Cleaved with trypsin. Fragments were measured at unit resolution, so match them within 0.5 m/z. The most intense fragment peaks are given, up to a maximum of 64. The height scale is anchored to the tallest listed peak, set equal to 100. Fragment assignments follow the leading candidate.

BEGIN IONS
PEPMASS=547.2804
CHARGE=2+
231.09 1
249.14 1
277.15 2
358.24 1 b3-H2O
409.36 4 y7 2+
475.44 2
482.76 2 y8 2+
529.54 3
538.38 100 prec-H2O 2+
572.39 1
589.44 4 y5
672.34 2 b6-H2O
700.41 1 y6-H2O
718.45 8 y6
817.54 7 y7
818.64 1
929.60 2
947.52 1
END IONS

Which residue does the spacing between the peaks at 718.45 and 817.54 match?
Peak-to-peak difference 99.09; matches valine (V), residue mass 99.07.

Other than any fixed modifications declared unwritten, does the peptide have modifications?
None.

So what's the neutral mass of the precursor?
From (m/z − 1.00728) × 2 we get 1092.546 Da.

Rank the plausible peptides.
EFVENAKEK
Probability correct: 99%